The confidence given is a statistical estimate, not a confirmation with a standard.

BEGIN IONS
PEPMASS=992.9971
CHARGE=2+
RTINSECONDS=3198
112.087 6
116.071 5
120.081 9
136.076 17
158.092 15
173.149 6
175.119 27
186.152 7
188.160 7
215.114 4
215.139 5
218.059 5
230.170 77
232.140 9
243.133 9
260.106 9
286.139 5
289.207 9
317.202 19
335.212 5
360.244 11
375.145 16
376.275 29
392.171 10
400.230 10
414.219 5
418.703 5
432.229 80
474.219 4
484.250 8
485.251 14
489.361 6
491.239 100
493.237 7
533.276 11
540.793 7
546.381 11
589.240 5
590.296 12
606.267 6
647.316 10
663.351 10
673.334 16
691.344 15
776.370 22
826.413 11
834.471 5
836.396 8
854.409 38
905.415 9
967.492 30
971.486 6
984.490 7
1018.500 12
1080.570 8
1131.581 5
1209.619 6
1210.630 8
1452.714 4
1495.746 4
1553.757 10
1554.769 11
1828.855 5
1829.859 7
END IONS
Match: (tmt)-SDTGTYIIEAVN(deam)VC(cam)GR
Est. probability: 99%
Competing matches: -
PTMs: a TMT 6/10/11-plex tag on the N-terminus, deamidation on N12 and carbamidomethylation on C14; Error: +1.1 ppm; Explained intensity: 79%; Backbone bonds with an ion: 14 of 15; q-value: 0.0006; Protein match: Titin (Ttn, A2ASS6); Protein positions: 15545-15560; Taxon: Mus musculus; Precursor neutral mass: 1983.980 Da
Annotation: y4 = 491.239, b2 = 432.229, tag ion = 230.170, b6 = 854.409, b7 = 967.492, y1 = 175.119, y7 = 776.370, b1 = 317.202, imm Y = 136.076, b5-H2O = 673.334, y3-NH3 = 375.145, b5 = 691.344, y1-NH3 = 158.092, y9 = 1018.500, b4 = 590.296, b3 = 533.276, a6 = 826.413, y14 isotope = 1554.769, a5 = 663.351, y3 = 392.171, y14 = 1553.757, a1 = 289.207, internal IE = 243.133, y2 = 232.140, internal VC(cam) = 260.106, y8 = 905.415, b6-H2O = 836.396, b9 isotope = 1210.630, b8 = 1080.570, precursor-NH3++ = 984.490, y5 = 606.267, imm R-NH3 = 112.087, b9 = 1209.619, y10 = 1131.581, b2-H2O = 414.219, internal IE-CO = 215.139, internal C(cam)G = 218.059, internal AVN(deam) = 286.139, y5-NH3 = 589.240, y2-NH3 = 215.114, y13 = 1452.714

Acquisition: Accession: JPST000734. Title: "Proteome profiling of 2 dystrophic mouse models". Material from Mus musculus was analysed. Sample conditions: strain: C57BL/6 background; material: tibialis anterior muscle; health: mixed: healthy and Duchenne muscular dystrophy models; time: 16 weeks of age; multiplexed genotypes: wild type, mdx, mdx52 (3 mice each); fraction: IEF fraction 10. The digestion used trypsin. Instrument: Q Exactive (fragmentation by HCD).